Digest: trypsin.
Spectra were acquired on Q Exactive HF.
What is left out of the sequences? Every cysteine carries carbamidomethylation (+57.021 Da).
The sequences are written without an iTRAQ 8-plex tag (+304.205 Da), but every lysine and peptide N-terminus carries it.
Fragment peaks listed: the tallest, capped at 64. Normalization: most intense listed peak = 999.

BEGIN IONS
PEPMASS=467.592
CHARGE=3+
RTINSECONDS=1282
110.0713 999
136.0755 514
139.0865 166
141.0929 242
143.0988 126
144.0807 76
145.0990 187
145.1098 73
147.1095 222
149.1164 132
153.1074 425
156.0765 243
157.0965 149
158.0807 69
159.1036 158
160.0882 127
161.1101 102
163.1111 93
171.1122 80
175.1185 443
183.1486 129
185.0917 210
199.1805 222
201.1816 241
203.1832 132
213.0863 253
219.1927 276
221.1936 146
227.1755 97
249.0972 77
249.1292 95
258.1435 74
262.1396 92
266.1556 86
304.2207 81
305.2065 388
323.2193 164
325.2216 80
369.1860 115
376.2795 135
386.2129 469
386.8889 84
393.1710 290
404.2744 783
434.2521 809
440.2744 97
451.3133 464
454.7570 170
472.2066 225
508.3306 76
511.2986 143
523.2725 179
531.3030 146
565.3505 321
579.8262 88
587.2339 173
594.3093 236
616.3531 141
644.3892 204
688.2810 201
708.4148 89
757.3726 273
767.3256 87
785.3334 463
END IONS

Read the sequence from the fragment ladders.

The precursor ion at m/z 467.592 carries charge 3+, so its neutral mass is 1399.754 Da.

We read the y series from the C-terminus, starting from water plus a proton (19.018):
y1 175.1185: +156.1007 = R
y3 386.2129: +211.0944 = a mass that would fit N + P
y4 523.2725: +137.0596 = H
y5 594.3093: +71.0368 = A
y6 757.3726: +163.0633 = Y
Intact peptide (MH+) less the final y ion: 643.39 = a stretch that the mass alone does not identify

b fragments, read from the N-terminus, starting with one proton (1.007):
b1 434.2521: +433.2448 = E with the terminal +304.21
b2 531.3030: +97.0509 = P
b3 644.3892: +113.0862 = L/I

That gives EPLYAH{211.0944}R; these steps do not settle the rest. Each L may be isoleucine.

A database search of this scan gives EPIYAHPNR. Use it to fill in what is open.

PN accounts for the 211.0944 gap (calc. 211.096).
Peptide mass: 1399.752 Da (calculated).

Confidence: 99%
Ions assigned: 110.0713 (Imm-H), 434.2521 (b1), 136.0755 (Imm-Y), 386.2129 (y3), 175.1185 (y1), 757.3726 (y6), 594.3093 (y5), 644.3892 (b3), 523.2725 (y4), 531.3030 (b2), 369.1860 (y3-NH3), 262.1396 (y4(2+))
Probable co-eluting peptide: VPDPTDCHR, charge 3, m/z 467.57; its peaks: 472.2066 (y3), 587.2339 (y4), 688.2810 (y5), 785.3334 (y6)